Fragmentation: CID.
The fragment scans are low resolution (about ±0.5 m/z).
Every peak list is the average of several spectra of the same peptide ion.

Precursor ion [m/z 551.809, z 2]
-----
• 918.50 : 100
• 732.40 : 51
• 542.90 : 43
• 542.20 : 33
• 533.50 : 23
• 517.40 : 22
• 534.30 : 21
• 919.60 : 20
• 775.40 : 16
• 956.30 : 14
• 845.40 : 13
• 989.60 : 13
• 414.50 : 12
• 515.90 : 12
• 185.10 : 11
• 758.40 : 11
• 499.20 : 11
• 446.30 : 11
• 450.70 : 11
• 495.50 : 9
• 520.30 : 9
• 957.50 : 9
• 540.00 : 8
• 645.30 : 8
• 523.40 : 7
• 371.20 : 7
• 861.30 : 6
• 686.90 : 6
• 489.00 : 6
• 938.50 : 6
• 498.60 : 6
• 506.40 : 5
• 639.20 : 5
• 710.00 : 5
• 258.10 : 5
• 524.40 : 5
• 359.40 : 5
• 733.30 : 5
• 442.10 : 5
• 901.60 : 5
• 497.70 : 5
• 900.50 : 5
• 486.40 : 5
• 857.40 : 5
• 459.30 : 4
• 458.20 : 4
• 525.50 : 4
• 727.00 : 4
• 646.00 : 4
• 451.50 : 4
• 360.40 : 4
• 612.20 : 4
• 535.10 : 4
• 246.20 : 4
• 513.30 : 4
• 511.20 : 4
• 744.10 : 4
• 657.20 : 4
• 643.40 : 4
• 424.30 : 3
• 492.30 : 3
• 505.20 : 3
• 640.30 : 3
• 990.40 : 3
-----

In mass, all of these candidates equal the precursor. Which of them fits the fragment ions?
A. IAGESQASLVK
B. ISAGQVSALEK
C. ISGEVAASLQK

Chosen: A (IAGESQASLVK). b and y ions that find a matching peak: 18 for A, 6 for B and 7 for C.

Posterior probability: 99%
Ion assignments: 185.10 (b(2)) | 246.20 (y(2)) | 359.40 (y(3)) | 371.20 (b(4)) | 446.30 (y(4)) | 450.70 (y(9)-H2O^2+) | 458.20 (b(5)) | 495.50 (y(10)^2+) | 517.40 (y(5)) | 542.90 (p-H2O^2+) | 639.20 (b(7)-H2O) | 645.30 (y(6)) | 732.40 (y(7)) | 733.30 (y(7) isotope) | 857.40 (b(9)) | 900.50 (y(9)-H2O) | 918.50 (y(9)) | 919.60 (y(9) isotope) | 938.50 (b(10)-H2O) | 989.60 (y(10)) | 990.40 (y(10) isotope)